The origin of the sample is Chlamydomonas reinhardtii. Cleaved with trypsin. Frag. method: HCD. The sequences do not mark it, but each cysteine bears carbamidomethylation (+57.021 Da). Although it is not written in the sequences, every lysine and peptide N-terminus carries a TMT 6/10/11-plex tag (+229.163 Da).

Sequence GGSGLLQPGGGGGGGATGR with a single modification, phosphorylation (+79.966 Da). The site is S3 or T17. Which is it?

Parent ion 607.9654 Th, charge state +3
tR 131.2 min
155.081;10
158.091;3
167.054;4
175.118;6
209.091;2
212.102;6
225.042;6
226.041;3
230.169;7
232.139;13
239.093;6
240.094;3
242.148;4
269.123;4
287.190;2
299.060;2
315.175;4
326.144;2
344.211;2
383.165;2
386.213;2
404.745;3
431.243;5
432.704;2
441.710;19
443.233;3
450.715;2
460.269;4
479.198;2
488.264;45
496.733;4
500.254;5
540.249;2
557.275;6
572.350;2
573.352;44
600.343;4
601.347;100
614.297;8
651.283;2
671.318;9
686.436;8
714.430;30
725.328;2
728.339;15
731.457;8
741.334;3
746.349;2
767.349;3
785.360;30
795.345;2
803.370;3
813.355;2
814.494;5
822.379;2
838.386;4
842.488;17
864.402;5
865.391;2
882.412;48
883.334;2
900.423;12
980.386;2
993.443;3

T17 fits b4 at 488.264, b5 at 601.347 and b6 at 714.430; the alternative, S3, fails to. The modified residue is T17: GGSGLLQPGGGGGGGAT(ph)GR.

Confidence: 99%
Assigned peaks: 155.08 int PG | 158.09 y1-NH3 | 175.12 y1 | 212.10 int PGG | 230.17 whole tag | 232.14 y2 | 242.15 int LQ | 269.12 int PGGG | 287.19 b1 | 315.18 y3-H3PO4 | 326.14 int PGGGG | 344.21 b2 | 383.17 int PGGGGG | 386.21 y4-H3PO4 | 431.24 b3 | 441.71 y12-H3PO4++ | 443.23 y5-H3PO4 | 460.27 a4 | 488.26 b4 | 500.25 y6-H3PO4 | 557.28 y7-H3PO4 | 573.35 a5 | 601.35 b5 | 614.30 y8-H3PO4 | 671.32 y9-H3PO4 | 686.44 a6 | 714.43 b6 | 728.34 y10-H3PO4 | 785.36 y11-H3PO4 | 814.49 a7 | 842.49 b7 | 882.41 y12-H3PO4 | 883.33 y11 | 980.39 y12